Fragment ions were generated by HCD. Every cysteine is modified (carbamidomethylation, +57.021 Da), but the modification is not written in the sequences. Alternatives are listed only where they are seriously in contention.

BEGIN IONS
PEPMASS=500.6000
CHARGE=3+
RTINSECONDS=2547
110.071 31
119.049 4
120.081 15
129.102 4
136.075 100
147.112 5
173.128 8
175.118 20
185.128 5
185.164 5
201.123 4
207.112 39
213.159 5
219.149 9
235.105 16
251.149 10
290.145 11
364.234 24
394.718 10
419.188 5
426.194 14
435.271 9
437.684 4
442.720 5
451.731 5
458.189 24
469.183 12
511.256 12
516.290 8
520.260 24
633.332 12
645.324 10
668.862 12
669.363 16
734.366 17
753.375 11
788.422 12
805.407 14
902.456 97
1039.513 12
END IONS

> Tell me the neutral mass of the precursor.
Multiplying (m/z − 1.00728) by 3 gives a neutral mass of 1498.778 Da.

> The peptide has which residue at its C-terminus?
It is arginine (R).

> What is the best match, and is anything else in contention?
YALIHPATTLEDR
How sure: confident, 99%

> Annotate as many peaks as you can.
110.071 [immonium H], 136.075 [immonium Y], 175.118 [y1], 185.128 [int. AL], 207.112 [a2], 235.105 [b2], 251.149 [int. IH], 290.145 [y2], 364.234 [int. LIH], 419.188 [y3], 435.271 [int. ALIH], 451.731 [y8++], 511.256 [y9-H2O++], 520.260 [y9++], 668.862 [y12++], 669.363 [y12++ isotope], 734.366 [y6], 805.407 [y7], 902.456 [y8], 1039.513 [y9]